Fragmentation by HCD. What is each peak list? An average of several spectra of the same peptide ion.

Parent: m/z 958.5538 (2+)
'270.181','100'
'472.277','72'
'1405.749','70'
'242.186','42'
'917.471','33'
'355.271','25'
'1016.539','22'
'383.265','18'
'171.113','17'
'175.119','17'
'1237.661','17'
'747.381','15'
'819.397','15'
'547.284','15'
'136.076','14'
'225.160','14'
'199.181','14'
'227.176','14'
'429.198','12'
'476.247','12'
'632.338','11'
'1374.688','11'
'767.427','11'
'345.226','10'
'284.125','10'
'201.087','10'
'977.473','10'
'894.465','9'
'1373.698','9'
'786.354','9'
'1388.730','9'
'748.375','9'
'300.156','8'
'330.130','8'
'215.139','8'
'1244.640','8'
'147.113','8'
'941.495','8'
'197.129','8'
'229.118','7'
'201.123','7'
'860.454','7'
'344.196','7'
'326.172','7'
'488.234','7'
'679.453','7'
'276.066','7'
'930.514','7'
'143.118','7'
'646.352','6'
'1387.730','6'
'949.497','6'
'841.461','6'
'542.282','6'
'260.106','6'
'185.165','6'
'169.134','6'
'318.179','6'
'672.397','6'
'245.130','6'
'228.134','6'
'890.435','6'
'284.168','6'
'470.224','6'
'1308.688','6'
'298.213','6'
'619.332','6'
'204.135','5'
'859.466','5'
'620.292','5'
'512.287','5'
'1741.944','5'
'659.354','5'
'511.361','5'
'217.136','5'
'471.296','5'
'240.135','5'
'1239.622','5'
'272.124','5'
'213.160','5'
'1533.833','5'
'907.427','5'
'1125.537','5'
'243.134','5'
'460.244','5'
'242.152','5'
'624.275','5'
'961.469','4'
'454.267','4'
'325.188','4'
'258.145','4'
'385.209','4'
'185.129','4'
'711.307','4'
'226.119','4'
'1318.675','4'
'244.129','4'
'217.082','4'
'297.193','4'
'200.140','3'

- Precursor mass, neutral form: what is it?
  Neutral mass: 1915.093 Da; formula: (m/z − 1.00728) × 2.

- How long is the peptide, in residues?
  19 residues in total.

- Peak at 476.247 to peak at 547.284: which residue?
  The difference is 71.037, which corresponds to alanine (A), residue mass 71.037.

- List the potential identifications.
  LGVLKPAPFVFTVAGTNGK, probability 99%

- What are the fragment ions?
  a2 at 143.118, y1 at 147.113, b2 at 171.113, y2 at 204.135, internal VAG at 228.134, a3 at 242.186, b3 at 270.181, internal KPA at 297.193, y3 at 318.179, internal PFV at 344.196, a4 at 355.271, b4 at 383.265, y5 at 476.247, b5 at 511.361, internal PAPFV at 512.287, y6 at 547.284, y12 2+ at 619.332, y7 at 646.352, internal PAPFVF at 659.354, b7 at 679.453, y15 2+ at 767.427, y9 at 894.465, y12 at 1237.661, y13 at 1308.688, y14-H2O at 1387.730, y14-NH3 at 1388.730, y14 at 1405.749, y15 at 1533.833

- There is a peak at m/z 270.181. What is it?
  The signal at m/z 270.181 is annotated b3: the first 3 residues (LGV), charge 1+.

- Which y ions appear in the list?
  y1, y2, y3, y5, y6, y7, y9, y12, y13, y14 and y15.

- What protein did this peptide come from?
  Dihydrofolate synthase/folylpolyglutamate synthase (folC, P08192), residues 42 to 60.

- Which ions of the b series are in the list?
  b2, b3, b4, b5 and b7.